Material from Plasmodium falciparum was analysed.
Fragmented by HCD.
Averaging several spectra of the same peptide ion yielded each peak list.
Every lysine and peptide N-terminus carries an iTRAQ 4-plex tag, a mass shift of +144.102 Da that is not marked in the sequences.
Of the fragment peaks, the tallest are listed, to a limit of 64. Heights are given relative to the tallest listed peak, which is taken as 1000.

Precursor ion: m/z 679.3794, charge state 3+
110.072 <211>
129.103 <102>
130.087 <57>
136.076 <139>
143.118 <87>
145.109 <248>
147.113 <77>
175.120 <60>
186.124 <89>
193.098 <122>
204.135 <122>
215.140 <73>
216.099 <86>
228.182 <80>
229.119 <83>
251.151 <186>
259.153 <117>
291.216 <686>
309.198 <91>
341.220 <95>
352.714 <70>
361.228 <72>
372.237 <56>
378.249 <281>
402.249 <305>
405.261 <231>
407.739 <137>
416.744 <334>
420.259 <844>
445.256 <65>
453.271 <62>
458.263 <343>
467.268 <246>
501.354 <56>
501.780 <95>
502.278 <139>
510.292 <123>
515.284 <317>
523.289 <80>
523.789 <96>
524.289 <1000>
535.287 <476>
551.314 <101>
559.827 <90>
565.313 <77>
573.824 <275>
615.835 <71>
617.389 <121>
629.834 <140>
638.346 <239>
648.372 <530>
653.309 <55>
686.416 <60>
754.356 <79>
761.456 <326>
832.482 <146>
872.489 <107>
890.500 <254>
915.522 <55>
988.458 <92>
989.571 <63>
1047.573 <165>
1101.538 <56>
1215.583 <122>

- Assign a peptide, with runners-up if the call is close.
  KAESQTNVEILDEK
Certainty: 99%
Other candidates: none in contention

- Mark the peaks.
  145.109: whole tag
216.099: internal SQ
229.119: internal VE
291.216: y1
309.198: b3 2+
352.714: b4 2+
402.249: y2-H2O
407.739: b5-H2O 2+
416.744: b5 2+
420.259: y2
458.263: b6-H2O 2+
467.268: b6 2+
515.284: b7-H2O 2+
524.289: b7 2+
535.287: y3
565.313: b8-NH3 2+
573.824: b8 2+
617.389: b3
629.834: b9-NH3 2+
638.346: b9 2+
648.372: y4
686.416: b4-H2O
761.456: y5
832.482: b5
872.489: y6-H2O
890.500: y6
915.522: b6-H2O
989.571: y7
1047.573: b7

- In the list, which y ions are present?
  y1, y2, y3, y4, y5, y6 and y7.

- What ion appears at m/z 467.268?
  m/z 467.268, ion b6 2+, the first 6 residues (KAESQT), charge 2+.

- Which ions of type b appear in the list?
  b3, b4, b5, b6, b7, b8 and b9.